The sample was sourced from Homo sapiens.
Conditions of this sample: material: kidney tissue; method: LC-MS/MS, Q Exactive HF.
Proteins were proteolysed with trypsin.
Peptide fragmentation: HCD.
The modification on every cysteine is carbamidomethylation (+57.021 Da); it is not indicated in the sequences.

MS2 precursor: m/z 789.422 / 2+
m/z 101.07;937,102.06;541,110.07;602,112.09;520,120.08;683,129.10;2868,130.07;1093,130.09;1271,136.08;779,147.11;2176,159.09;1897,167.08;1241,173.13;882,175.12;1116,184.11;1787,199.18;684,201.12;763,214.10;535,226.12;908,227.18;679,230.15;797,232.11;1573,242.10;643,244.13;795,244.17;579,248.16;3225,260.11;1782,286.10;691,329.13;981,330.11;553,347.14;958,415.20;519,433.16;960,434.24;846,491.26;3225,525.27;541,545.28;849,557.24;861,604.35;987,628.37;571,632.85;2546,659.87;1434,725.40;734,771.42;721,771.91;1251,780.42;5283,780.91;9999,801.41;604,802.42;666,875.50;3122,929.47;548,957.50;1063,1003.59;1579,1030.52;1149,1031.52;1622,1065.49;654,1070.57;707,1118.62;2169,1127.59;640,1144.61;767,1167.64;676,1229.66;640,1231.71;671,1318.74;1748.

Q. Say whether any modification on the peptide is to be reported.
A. No reportable modification.

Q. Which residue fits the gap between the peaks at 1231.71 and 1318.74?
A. The distance between the peaks is 87.03, which fits the residue mass of serine (S), 87.03.

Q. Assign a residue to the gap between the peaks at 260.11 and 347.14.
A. A difference of 87.03 is observed; it matches serine (S), residue mass 87.03.

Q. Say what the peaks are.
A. 101.07 (a1), 129.10 (y1-H2O), 130.09 (y1-NH3), 147.11 (y1), 159.09 (W immonium), 173.13 (int(SI-CO)), 199.18 (int(LI-CO)), 201.12 (int(SI)), 227.18 (int(LI)), 230.15 (y2-H2O), 232.11 (a2), 242.10 (b2-H2O), 244.13 (int(DK)), 248.16 (y2), 260.11 (b2), 329.13 (b3-H2O), 330.11 (b3-NH3), 347.14 (b3), 434.24 (y3), 491.26 (y4), 557.24 (b5-H2O), 604.35 (y5), 659.87 (y12 2+), 725.40 (y13 2+), 780.42 (precursor-H2O 2+), 780.91 (precursor-NH3 2+), 875.50 (y8), 1003.59 (y9), 1118.62 (y10), 1144.61 (b11), 1231.71 (y11), 1318.74 (y12)

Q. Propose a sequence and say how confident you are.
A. QMSIDKGTLIGWTK (confidence 99%)
Likely also present: SSEEITQYIQSYK (2+, m/z 788.38): 433.16 (b4), 525.27 (y4), 801.41 (y6), 929.47 (y7), 1030.52 (y8)